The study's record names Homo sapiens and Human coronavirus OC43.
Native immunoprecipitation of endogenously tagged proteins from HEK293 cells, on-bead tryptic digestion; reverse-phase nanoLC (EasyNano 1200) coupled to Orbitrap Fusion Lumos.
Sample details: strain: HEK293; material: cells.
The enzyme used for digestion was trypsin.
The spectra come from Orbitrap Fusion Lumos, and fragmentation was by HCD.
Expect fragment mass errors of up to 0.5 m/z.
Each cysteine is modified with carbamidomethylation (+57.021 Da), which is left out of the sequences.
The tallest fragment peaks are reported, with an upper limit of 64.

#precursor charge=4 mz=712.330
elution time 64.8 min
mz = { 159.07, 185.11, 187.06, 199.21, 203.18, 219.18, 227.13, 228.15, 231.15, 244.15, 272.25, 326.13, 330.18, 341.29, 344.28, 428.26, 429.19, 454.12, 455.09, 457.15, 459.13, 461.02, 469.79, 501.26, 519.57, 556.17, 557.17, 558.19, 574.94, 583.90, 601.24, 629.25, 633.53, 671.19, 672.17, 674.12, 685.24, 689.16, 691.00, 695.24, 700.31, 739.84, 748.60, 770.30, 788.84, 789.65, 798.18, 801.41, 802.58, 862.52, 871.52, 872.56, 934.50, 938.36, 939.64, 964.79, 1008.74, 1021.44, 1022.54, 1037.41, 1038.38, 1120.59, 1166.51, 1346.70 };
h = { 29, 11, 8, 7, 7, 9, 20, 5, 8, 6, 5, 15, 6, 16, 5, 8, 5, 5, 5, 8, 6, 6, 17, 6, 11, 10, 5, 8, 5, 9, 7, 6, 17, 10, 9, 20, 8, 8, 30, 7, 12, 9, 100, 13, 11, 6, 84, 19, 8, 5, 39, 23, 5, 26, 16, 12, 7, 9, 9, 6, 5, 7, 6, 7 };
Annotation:
  272.25 y2
  501.26 y4
  629.25 y5
  700.31 y6
  801.41 y7
  938.36 y8
  469.79 y8^2+
  1037.41 y9
  519.57 y9^2+
  1166.51 y10
  583.90 y10^2+
  633.53 y11^2+
  691.00 y12^2+
  748.60 y13^2+
  798.18 y14^2+
  871.52 y15^2+
  964.79 y16^2+
  231.15 b2
  457.15 b4
  556.17 b5
  685.24 b6
  788.84 y14-H2O^2+
  862.52 y15-H2O^2+
  739.84 y13-NH3^2+ or y13-H2O^2+
  159.07 Imm-W
  557.17 b5 iso1
  802.58 y7 iso1
  1038.38 y9 iso1
Peptide call: DDPEVQ(deam)FSWFVDDVEVHTAQTQPR (prob. 50%) or DDPEVQFSWFVDDVEVHTAQTQPR picked at isotope +1 (prob. 40%)
The 1 Da shift has two readings: isotope or deamidation.
Observed mass: 2845.291 Da